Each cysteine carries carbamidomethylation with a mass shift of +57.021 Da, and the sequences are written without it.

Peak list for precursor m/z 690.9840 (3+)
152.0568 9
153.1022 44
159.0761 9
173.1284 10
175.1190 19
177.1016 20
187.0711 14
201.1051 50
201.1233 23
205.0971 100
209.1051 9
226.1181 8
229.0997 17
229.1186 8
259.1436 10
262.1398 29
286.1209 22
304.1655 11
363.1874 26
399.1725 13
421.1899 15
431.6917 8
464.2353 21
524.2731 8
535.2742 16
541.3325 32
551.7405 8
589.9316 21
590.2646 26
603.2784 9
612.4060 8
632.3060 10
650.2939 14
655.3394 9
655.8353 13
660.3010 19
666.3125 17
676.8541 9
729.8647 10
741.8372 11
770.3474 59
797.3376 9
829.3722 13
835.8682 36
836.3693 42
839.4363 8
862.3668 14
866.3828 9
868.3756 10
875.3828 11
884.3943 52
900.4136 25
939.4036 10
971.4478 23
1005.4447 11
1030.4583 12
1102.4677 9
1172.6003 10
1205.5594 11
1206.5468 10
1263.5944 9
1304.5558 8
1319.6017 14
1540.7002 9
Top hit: FGVPMGYGGPHAAYMATTDK
Confidence in the match: 99%
PTMs: none | Formula: C93H135N23O27S2 | Calculated monoisotopic mass: 2069.9339 Da | Intensity explained: 62% | Bond coverage: 15 of 19 | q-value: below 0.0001 | Neutral mass: 2069.930 Da
Annotated peaks:
- 205.0971: b2
- 770.3474: y15++
- 884.3943: y17++
- 201.1051: internal PM-CO
- 836.3693: y16++ iso1
- 835.8682: y16++
- 262.1398: y2
- 590.2646: y17+++ iso1
- 363.1874: y3
- 900.4136: y8
- 971.4478: y9
- 286.1209: internal PMG
- 464.2353: y4
- 589.9316: y17+++
- 177.1016: a2
- 660.3010: y13++
- 666.3125: y6
- 229.0997: internal PM
- 535.2742: y5
- 1319.6017: y13
- 829.3722: y7
- 304.1655: b3
- 1205.5594: y11
- 741.8372: y14++
- 875.3828: y17-H2O++
- 209.1051: internal HA
- 866.3828: b9
- 603.2784: y11++

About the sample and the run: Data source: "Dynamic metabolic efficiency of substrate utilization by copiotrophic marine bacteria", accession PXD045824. Organisms in this study: Alteromonas macleodii and Ruegeria pomeroyi DSS-3. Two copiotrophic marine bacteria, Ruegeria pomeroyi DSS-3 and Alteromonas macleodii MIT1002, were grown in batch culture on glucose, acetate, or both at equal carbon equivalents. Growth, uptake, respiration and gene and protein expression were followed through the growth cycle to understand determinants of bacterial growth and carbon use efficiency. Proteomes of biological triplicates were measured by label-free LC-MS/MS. The sample: strain: DSS-3; material: cells; medium: glucose + acetate. Peptides were produced with trypsin as the protease. Instrument | Orbitrap Fusion.